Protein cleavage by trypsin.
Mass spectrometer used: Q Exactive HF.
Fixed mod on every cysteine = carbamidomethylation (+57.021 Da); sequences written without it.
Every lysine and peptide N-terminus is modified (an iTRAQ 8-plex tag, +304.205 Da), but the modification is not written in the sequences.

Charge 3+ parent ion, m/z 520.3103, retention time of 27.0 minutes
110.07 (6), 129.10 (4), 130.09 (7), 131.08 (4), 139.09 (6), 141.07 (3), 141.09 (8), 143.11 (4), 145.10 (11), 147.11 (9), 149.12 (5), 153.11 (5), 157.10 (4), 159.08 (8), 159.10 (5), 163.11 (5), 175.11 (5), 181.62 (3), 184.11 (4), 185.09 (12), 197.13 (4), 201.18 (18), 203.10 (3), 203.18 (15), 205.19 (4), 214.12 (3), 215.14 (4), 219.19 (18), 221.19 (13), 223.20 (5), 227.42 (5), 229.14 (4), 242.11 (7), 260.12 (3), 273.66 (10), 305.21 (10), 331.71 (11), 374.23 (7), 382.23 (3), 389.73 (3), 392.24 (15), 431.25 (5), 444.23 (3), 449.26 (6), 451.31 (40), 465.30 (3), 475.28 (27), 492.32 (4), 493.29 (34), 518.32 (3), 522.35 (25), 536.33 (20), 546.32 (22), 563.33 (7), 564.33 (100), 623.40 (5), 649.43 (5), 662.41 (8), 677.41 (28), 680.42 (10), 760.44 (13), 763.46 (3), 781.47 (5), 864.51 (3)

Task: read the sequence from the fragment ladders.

Since the precursor at m/z 520.3103 has charge 3+, its neutral mass is 1557.909 Da.

y ladder, read from the C-terminal end, beginning with water plus a proton (19.018):
y1 451.31: +432.29 = K(+304.21)
y2 522.35: +71.04 = A
y3 623.40: +101.05 = T
y4 680.42: +57.02 = G
y5 781.47: +101.05 = T
MH+ exceeds the last y ion by 777.45, corresponding to a gap that this step does not resolve

We read the b series from the N-terminus, starting from a proton (1.007):
b1 392.24: +391.23 = S with the terminal +304.21
b2 493.29: +101.05 = T
b3 564.33: +71.04 = A
b4 677.41: +113.08 = L/I

Joining the ladders at b 677.41 and y 781.47: 101.04 = T

The matched peptide is STAITTGTAK, calculated mass 1557.919 Da. The ladders do not distinguish L from I.

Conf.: 0.99
What each peak is:
451.31 y1
522.35 y2
623.40 y3
680.42 y4
781.47 y5
392.24 b1
493.29 b2
564.33 b3
677.41 b4
662.41 y4-H2O
331.71 y4-H2O^2+
763.46 y5-H2O
382.23 y5-H2O^2+
864.51 y6-H2O
475.28 b2-H2O
546.32 b3-H2O
760.44 b5-H2O
465.30 a2
536.33 a3
131.08 internal TG-CO
141.07 internal TG-H2O
159.08 internal TG
175.11 internal TT-CO
185.09 internal TT-H2O
197.13 internal IT-H2O
203.10 internal TT
215.14 internal IT
242.11 internal TTG-H2O
260.12 internal TTG